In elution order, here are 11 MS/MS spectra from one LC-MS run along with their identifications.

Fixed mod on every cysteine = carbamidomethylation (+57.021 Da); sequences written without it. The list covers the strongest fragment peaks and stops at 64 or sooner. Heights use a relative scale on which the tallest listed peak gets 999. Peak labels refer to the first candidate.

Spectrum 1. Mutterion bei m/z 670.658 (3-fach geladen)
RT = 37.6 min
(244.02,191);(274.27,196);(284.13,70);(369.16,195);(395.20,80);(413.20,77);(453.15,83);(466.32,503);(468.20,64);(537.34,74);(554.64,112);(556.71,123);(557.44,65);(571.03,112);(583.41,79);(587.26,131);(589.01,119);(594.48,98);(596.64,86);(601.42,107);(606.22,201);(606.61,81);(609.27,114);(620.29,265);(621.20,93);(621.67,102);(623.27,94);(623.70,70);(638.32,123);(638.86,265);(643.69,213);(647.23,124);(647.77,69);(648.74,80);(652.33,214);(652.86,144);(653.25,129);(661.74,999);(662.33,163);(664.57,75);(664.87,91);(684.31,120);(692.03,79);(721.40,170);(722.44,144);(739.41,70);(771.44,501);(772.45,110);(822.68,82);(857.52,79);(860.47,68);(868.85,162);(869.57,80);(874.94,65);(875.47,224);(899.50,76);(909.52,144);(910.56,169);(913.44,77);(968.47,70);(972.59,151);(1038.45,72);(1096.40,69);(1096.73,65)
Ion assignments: 274.27 is y2 | 468.20 is b5-H2O | 587.26 is y5 | 620.29 is b12++ | 623.27 is b6 | 643.69 is y12++ | 647.23 is y18+++ | 664.87 is parent-H2O+++ | 771.44 is y7 | 772.45 is y7 isotope | 868.85 is b17++ | 909.52 is b18-H2O++ | 913.44 is y17++
Proposed peptide: ALETAHTSAYGHPSPSEVR (confidence 0.90)

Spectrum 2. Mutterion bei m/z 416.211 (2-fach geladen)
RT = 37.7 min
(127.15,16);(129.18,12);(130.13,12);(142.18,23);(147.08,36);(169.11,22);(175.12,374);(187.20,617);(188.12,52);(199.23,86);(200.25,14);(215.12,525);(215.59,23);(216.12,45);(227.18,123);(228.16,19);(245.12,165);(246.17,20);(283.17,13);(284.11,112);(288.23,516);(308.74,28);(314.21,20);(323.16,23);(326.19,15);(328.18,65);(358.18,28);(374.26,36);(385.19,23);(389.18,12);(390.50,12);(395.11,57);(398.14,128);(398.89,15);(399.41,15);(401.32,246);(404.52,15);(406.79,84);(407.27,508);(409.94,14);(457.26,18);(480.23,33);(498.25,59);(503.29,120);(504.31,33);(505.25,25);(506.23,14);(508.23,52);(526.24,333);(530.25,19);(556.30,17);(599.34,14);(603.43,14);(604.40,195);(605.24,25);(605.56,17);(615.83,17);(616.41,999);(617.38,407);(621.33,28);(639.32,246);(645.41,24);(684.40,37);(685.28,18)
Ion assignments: 169.11 is b2-H2O | 175.12 is y1 | 187.20 is b2 | 284.11 is b3-H2O | 288.23 is y2 | 323.16 is y5++ | 401.32 is y3 | 407.27 is parent-H2O++ | 526.24 is b5-H2O | 639.32 is b6-H2O | 645.41 is y5 | 684.40 is y6-H2O | 685.28 is y6-H2O isotope
Proposed peptide: EGDELLR (confidence 0.95)

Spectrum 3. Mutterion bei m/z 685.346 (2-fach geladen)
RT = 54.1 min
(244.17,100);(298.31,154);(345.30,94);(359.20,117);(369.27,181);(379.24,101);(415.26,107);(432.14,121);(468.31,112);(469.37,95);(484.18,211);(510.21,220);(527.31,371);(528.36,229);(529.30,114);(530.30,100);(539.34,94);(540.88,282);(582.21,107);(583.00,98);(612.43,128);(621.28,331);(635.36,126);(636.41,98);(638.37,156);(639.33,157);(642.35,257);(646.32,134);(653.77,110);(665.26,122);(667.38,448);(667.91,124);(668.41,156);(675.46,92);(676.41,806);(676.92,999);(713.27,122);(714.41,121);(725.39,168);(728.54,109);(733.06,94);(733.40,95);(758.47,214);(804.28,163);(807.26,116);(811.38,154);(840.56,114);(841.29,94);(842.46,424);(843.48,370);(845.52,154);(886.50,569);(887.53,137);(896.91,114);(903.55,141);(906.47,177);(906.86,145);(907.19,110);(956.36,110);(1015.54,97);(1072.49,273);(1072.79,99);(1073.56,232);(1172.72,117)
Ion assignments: 244.17 is y2-H2O | 359.20 is y3 | 415.26 is b4 | 527.31 is y5 | 528.36 is b5 | 639.33 is b6-H2O | 642.35 is y6 | 676.41 is parent-H2O++ | 713.27 is y7 | 728.54 is b7 | 842.46 is y8
Proposed peptide: ALETIEADPAPSR (confidence 0.99)

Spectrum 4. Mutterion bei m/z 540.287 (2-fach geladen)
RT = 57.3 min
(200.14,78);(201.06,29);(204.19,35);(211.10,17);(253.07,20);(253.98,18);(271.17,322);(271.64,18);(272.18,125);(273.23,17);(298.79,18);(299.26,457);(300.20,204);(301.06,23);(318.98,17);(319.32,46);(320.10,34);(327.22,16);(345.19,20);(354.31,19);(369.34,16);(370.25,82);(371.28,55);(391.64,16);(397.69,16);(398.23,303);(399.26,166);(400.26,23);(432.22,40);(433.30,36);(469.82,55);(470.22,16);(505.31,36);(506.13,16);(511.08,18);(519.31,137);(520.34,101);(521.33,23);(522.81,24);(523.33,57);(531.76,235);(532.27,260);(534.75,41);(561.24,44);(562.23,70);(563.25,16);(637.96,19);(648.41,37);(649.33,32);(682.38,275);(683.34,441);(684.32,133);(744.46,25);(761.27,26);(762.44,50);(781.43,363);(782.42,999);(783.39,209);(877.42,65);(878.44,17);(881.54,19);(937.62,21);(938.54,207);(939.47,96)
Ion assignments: 200.14 is b3 | 204.19 is y2 | 271.17 is a4 | 299.26 is b4 | 319.32 is y3 | 370.25 is a5 | 398.23 is b5 | 432.22 is y4 | 519.31 is y5 | 532.27 is parent-NH3++ | 561.24 is b6 | 648.41 is b7 | 682.38 is y6 | 744.46 is b8-NH3 | 781.43 is y7 | 937.62 is y9
Proposed peptide: AAGVVYSLDGK (confidence 0.99)

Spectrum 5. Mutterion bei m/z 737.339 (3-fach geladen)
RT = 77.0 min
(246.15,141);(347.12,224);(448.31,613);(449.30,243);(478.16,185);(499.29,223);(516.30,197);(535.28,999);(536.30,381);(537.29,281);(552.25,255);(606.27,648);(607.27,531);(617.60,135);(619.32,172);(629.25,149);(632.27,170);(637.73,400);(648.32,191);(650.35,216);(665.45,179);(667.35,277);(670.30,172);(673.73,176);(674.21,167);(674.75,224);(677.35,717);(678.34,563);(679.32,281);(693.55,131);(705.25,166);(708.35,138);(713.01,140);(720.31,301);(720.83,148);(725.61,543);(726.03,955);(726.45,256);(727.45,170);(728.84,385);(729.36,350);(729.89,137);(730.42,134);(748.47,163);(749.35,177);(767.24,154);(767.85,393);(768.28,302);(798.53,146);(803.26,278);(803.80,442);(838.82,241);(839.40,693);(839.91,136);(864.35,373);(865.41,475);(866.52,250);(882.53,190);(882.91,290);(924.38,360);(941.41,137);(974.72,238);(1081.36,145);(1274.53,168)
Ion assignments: 246.15 is y2 | 347.12 is y3 | 448.31 is y4 | 449.30 is y4 isotope | 478.16 is b4 | 535.28 is y5 | 536.30 is y5 isotope | 606.27 is y6 | 648.32 is b6 | 673.73 is y15++ | 677.35 is y7 | 748.47 is y8 | 767.24 is b16++ | 838.82 is y18++ or b18++ | 864.35 is b8
Proposed peptide: LGCFGLSEPGNGSDAAAASTTAR (confidence 0.90)

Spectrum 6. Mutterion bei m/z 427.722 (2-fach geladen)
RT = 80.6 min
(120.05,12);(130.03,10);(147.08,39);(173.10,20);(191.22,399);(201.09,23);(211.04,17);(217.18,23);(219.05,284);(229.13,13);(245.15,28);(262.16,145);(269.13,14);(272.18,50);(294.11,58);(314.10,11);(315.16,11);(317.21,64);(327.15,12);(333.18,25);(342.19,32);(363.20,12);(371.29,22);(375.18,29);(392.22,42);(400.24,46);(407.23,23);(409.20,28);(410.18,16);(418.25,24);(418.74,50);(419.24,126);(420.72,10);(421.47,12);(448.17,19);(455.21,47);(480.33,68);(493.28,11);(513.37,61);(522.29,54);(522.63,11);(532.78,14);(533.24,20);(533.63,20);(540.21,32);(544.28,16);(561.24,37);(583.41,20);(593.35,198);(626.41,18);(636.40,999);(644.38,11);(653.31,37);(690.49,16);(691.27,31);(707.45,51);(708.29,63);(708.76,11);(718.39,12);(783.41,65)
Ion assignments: 147.08 is y1 | 191.22 is a2 | 201.09 is b2-H2O | 219.05 is b2 | 294.11 is y2 | 333.18 is b3 | 392.22 is y6++ | 407.23 is y3 | 418.74 is parent-H2O++ | 522.29 is y4 | 561.24 is b5 | 636.40 is y5 | 691.27 is b6-NH3 | 708.29 is b6 | 783.41 is y6
Proposed peptide: AFNDLFK (confidence 0.99)

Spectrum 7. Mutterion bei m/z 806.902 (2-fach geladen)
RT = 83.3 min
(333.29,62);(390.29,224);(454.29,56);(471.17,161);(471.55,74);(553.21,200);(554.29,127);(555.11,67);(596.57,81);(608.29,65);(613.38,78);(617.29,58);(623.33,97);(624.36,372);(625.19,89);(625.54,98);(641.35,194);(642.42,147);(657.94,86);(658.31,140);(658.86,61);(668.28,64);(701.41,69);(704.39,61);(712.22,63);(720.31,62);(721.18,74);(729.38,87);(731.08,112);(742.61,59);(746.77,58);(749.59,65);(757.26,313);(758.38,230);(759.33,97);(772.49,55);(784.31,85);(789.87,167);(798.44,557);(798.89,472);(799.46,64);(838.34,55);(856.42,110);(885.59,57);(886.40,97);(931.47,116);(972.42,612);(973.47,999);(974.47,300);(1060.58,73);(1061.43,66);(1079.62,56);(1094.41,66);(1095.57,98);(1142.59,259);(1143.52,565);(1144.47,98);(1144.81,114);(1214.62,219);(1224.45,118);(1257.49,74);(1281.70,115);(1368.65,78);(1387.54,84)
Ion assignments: 333.29 is y3 | 390.29 is y4 | 454.29 is b5-NH3 | 471.17 is b5 | 553.21 is y5 | 613.38 is a7 | 623.33 is b7-H2O | 624.36 is b7-NH3 | 625.19 is b7-NH3 isotope | 641.35 is b7 | 757.26 is y7 | 798.89 is parent-NH3++ | 838.34 is b9-H2O | 856.42 is b9 | 972.42 is y9 | 1060.58 is b11 | 1142.59 is y11
Proposed peptide: ATNLAGISQGFYGSAR (confidence 0.99)

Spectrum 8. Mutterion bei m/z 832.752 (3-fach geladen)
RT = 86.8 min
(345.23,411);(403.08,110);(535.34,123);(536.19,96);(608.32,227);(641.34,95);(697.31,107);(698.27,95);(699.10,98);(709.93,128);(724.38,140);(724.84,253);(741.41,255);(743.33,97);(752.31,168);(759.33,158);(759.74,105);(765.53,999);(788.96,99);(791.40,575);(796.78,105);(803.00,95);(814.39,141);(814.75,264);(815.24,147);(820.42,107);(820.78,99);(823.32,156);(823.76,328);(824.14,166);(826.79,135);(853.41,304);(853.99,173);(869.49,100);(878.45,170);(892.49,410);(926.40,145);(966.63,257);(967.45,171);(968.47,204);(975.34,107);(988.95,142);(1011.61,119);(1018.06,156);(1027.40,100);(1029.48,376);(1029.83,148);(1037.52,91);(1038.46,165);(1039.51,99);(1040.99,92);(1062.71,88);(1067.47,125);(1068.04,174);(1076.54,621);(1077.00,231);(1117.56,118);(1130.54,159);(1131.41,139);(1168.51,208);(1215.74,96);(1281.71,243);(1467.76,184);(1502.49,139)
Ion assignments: 345.23 is y3 | 608.32 is b6-H2O or y10++ | 641.34 is b12++ | 724.38 is b7-NH3 | 741.41 is b7 | 765.53 is y20+++ | 791.40 is y7 | 803.00 is b14++ | 826.79 is parent-H2O+++ | 853.41 is b15++ | 869.49 is y15-H2O++ | 878.45 is y15++ | 892.49 is y8 | 926.40 is b9 | 1011.61 is y9-H2O or a10 | 1018.06 is b18-H2O++ | 1029.48 is y9 | 1040.99 is y18++ | 1076.54 is b19++ | 1168.51 is b11 | 1215.74 is y10 | 1281.71 is b12 | 1467.76 is b13
Proposed peptide: SDGRPIDANIELWHTPSYVPTK (confidence 0.99)

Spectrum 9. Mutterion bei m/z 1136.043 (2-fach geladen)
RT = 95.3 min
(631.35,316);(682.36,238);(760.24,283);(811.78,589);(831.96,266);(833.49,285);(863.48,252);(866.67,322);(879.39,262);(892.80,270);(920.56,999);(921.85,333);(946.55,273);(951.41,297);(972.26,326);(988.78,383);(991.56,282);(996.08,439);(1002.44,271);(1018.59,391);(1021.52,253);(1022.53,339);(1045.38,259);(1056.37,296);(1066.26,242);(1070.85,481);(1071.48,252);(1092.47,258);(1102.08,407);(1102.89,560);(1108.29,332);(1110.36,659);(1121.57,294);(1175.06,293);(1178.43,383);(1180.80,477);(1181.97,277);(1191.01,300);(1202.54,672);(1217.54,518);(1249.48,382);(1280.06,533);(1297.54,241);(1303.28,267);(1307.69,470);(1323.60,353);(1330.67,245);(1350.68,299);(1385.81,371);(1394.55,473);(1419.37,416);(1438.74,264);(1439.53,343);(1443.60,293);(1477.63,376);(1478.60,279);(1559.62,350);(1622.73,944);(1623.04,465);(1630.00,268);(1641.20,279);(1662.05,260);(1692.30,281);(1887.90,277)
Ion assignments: 631.35 is b6-H2O | 811.78 is y16++ | 946.55 is b9-H2O or y19-H2O++ | 951.41 is y9 | 1121.57 is y11 | 1178.43 is y12 | 1307.69 is y13 | 1394.55 is y14 | 1622.73 is y16
Proposed peptide: FLTTGEPMSEGGLM(ox)GTLVDTAK (confidence 0.90)

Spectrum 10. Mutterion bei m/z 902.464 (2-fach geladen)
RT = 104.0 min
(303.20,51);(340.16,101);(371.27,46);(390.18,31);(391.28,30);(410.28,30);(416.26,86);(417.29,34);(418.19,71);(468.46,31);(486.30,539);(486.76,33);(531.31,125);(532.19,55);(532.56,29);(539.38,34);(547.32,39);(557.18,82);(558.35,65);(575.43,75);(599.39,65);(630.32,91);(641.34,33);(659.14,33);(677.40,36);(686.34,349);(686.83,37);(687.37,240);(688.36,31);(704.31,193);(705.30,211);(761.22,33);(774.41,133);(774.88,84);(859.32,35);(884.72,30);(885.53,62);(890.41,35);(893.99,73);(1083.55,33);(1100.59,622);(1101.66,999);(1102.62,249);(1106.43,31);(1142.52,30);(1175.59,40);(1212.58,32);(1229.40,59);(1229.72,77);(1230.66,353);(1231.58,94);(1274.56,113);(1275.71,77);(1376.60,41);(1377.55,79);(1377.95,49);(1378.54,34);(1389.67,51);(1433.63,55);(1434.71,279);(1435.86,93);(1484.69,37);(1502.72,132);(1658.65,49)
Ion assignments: 303.20 is y3 | 371.27 is b4 | 410.28 is b5-H2O | 416.26 is y4 | 531.31 is y5 | 532.19 is y5 isotope | 547.32 is a6 | 557.18 is b6-H2O | 575.43 is b6 | 630.32 is y6 | 686.34 is b7-H2O | 704.31 is b7 | 1083.55 is y11-NH3 | 1100.59 is y11 | 1212.58 is y12-NH3 | 1229.72 is y12 | 1376.60 is y13 | 1433.63 is y14 | 1484.69 is b15-NH3
Proposed peptide: GTVLGFEPNGAMVDIGVK (confidence 0.99)

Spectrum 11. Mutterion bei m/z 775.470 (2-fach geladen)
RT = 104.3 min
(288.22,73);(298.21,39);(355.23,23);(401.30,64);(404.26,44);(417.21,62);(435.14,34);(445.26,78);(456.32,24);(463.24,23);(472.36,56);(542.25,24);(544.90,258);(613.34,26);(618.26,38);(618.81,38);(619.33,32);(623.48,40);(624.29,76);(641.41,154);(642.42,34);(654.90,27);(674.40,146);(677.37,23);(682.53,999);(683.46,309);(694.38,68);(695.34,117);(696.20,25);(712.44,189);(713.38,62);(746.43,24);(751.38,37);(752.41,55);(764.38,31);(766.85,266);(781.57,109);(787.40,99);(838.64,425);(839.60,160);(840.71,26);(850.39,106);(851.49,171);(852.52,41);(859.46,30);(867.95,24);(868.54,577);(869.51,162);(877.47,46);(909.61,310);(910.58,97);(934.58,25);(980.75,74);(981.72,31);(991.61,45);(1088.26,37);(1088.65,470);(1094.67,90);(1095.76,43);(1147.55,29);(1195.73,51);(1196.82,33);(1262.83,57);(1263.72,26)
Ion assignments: 288.22 is y2 | 355.23 is b4 | 401.30 is y3 | 456.32 is b5 | 472.36 is y4 | 613.34 is a7 | 623.48 is b7-H2O | 624.29 is b7-NH3 | 641.41 is b7 | 642.42 is b7 isotope | 654.90 is y13++ | 682.53 is y6 | 683.46 is y6 isotope | 694.38 is b8-H2O | 695.34 is b8-NH3 | 696.20 is b8-NH3 isotope | 712.44 is b8 | 713.38 is b8 isotope | 751.38 is b9-H2O | 752.41 is b9-NH3 | 766.85 is parent-H2O++ | 781.57 is y7 | 838.64 is y8 | 839.60 is y8 isotope | 850.39 is b10-H2O | 851.49 is b10-NH3 | 852.52 is b10-NH3 isotope | 868.54 is b10 | 869.51 is b10 isotope | 909.61 is y9 | 910.58 is y9 isotope | 980.75 is y10 | 981.72 is y10 isotope | 1094.67 is y11 | 1095.76 is y11 isotope | 1195.73 is y12 | 1196.82 is y12 isotope | 1262.83 is b14 | 1263.72 is b14 isotope
Proposed peptide: AVALTNAAGVPLAILR (confidence 0.99)

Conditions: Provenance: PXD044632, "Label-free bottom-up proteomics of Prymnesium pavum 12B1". Organism: Prymnesium parvum. Sample details: strain: 12B1; material: lyophilized cell pellet; extract: tryptic peptides (urea/SDS lysate). The proteins had been digested by trypsin. Fragment spectra were generated by CID and measured on Orbitrap Fusion. Fragments were measured at unit resolution, so match them within 0.5 m/z.